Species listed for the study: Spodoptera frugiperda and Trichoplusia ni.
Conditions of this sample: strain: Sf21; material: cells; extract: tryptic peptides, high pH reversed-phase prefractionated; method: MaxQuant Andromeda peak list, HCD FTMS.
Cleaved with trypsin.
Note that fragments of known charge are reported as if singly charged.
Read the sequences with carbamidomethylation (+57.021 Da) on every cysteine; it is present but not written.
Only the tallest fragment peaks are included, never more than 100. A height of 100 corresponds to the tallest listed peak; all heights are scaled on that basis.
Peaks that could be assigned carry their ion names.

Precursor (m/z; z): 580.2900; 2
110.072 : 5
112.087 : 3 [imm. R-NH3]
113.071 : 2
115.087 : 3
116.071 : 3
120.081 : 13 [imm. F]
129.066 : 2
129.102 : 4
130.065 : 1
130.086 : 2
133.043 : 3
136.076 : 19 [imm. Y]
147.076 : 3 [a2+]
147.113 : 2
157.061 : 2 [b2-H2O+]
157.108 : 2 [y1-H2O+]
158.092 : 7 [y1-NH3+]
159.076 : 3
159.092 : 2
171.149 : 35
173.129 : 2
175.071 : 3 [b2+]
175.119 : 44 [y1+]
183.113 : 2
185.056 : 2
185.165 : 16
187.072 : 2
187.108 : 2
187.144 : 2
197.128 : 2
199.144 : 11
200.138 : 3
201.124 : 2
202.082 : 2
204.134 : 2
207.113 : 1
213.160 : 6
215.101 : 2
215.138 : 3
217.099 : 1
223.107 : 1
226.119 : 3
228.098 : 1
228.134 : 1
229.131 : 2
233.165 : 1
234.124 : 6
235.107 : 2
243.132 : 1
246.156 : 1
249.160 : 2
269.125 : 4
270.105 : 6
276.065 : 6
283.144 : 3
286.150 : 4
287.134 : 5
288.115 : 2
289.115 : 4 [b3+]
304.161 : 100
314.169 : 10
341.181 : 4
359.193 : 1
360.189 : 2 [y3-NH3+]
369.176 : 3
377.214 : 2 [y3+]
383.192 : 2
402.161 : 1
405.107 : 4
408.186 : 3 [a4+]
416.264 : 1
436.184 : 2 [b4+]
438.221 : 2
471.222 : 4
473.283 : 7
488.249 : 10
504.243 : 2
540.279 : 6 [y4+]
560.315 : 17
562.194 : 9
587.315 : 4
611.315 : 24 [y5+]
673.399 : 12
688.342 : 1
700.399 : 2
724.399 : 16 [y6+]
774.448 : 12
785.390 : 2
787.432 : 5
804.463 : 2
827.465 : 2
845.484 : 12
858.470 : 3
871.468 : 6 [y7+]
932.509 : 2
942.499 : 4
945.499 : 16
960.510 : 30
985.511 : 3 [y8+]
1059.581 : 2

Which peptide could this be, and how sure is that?
SSNFIAYTTR
Match confidence: 0.99